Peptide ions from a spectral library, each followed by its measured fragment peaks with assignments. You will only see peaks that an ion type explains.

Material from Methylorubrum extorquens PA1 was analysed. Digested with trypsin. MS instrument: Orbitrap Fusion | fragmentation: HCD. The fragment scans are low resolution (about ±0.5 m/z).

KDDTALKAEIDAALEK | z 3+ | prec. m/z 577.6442
m/z: 129.20 | I: 100 (y1-18)
m/z: 147.21 | I: 32 (y1)
m/z: 276.19 | I: 24 (y2)
m/z: 422.19 | I: 30 (b8^2)
m/z: 531.41 | I: 60 (y5)
m/z: 571.86 | I: 48 (prec-18^3)
m/z: 636.57 | I: 30 (y12^2 or b12^2)
m/z: 644.42 | I: 33 (b6)
m/z: 646.39 | I: 42 (y6)
m/z: 802.07 | I: 54 (y15^2)
m/z: 888.55 | I: 26 (y8)
m/z: 959.58 | I: 39 (y9)
Est. probability: 99%

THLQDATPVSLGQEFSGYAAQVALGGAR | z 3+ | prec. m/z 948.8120
m/z: 239.14 | I: 23 (b2)
m/z: 352.41 | I: 24 (b3)
m/z: 360.24 | I: 100 (y4)
m/z: 473.39 | I: 64 (y5)
m/z: 544.32 | I: 58 (y6)
m/z: 610.94 | I: 21 (b12^2 or y13^2)
m/z: 643.44 | I: 72 (y7)
m/z: 644.54 | I: 21 (y7 13C)
m/z: 666.36 | I: 25 (b6)
m/z: 739.42 | I: 33 (b14^2)
m/z: 749.33 | I: 28 (b7-18 or y15^2)
m/z: 767.49 | I: 71 (b7)
m/z: 768.47 | I: 25 (b7 13C)
m/z: 771.58 | I: 41 (y8)
m/z: 842.59 | I: 60 (y9)
m/z: 913.58 | I: 41 (y10)
m/z: 963.52 | I: 33 (b9)
m/z: 1133.69 | I: 27 (y12)
m/z: 1134.71 | I: 21 (y12 13C)
m/z: 1220.71 | I: 34 (y13 or b12)
Est. probability: 99%